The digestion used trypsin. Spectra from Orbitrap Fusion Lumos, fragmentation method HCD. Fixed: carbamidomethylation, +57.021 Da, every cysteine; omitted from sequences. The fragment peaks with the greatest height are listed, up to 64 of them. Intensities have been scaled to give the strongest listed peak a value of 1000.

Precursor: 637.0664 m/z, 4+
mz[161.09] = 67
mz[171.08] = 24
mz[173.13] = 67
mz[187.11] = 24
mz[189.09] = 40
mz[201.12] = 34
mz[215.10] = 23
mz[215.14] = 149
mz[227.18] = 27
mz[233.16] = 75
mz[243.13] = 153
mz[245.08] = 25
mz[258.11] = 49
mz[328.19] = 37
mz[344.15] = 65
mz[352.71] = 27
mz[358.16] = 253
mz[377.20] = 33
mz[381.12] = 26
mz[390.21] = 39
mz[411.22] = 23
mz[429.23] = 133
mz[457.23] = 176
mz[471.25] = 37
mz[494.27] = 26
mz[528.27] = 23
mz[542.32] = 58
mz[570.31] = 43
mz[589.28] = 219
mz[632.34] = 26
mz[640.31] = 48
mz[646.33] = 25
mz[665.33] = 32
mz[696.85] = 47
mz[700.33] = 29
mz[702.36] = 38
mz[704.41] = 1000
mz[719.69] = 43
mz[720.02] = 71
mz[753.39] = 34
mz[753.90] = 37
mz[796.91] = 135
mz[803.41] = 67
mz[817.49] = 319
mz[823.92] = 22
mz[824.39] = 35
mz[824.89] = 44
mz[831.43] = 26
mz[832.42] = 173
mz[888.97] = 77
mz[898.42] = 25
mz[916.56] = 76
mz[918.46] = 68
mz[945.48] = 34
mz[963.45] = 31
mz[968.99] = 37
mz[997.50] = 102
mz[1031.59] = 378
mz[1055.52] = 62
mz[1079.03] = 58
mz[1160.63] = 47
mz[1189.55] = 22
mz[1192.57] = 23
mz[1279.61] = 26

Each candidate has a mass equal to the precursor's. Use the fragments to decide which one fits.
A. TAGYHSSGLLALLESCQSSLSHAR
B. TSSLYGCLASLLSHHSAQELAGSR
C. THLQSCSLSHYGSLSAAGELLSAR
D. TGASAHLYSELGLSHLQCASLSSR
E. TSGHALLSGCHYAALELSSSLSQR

Candidate B, TSSLYGCLASLLSHHSAQELAGSR.

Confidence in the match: very high, 99%
Marked peaks: 832.42 -> y16^2 | 796.91 -> y15^2 | 997.50 -> y19^2 | 888.97 -> y17^2 | 720.02 -> y20^3 13C | 918.46 -> y9 | 161.09 -> a2 | 1055.52 -> y10 | 1079.03 -> y20^2 | 258.11 -> b3-H2O | 640.31 -> y12^2 | 696.85 -> y13^2 | 719.69 -> y20^3 | 189.09 -> b2 | 390.21 -> y4 | 968.99 -> y18^2 | 753.90 -> y14^2 13C | 753.39 -> y14^2 | 665.33 -> y19^3 | 381.12 -> internal YGC | 831.43 -> y8 | 1279.61 -> y12 | 632.34 -> y6 | 646.33 -> y18^3 | 171.08 -> b2-H2O | 1192.57 -> y11 | 528.27 -> y10^2 | 823.92 -> y16-NH3^2